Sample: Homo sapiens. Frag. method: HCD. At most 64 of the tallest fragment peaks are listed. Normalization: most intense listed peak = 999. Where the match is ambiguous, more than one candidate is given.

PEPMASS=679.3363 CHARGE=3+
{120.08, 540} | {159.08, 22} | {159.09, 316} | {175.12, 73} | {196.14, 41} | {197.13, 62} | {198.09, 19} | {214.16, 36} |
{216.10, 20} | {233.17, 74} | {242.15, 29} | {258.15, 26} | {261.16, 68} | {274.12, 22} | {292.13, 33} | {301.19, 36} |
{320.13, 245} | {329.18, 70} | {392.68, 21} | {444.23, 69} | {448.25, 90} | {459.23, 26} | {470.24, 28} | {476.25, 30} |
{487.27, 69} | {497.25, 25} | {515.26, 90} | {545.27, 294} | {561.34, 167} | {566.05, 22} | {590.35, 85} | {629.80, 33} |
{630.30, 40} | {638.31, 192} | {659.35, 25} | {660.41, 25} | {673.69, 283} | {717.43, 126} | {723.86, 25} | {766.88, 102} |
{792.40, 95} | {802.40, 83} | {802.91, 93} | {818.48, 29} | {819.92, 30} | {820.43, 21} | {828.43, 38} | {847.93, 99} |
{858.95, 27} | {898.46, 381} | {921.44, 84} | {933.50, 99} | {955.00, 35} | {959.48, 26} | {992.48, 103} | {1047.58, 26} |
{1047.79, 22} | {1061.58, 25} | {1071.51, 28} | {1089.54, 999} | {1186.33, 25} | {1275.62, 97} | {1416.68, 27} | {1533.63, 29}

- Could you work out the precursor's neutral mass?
  2034.987 Da, obtained as 3 × (m/z − 1.00728).

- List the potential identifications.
  GDFLASGLWPAESDTWKR
Conf.: 0.99

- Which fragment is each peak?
    120.08 Imm-F
  159.09 Imm-W
  175.12 y1
  198.09 int. ASG-H2O
  216.10 int. ASG
  233.17 int. FL-CO
  258.15 int. SGL
  261.16 int. FL
  292.13 a3
  320.13 b3
  329.18 int. LASG
  444.23 int. SGLW
  545.27 y9 2+
  590.35 y4
  629.80 y10-NH3 2+
  630.30 y10-NH3 2+ iso1
  638.31 y10 2+
  766.88 y13 2+
  792.40 y6
  802.40 y14 2+
  802.91 y14 2+ iso1
  858.95 y15 2+
  921.44 y7
  992.48 y8
  1089.54 y9
  1275.62 y10

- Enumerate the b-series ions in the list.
  b3.

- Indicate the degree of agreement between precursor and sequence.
  Calculated m/z 679.3339 implies an error of +3.5 ppm.

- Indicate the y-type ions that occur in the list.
  y1, y4, y6, y7, y8, y9, y10, y13, y14 and y15.

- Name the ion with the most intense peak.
  m/z 1089.54 represents y9, namely the last 9 residues (PAESDTWKR), charge 1+.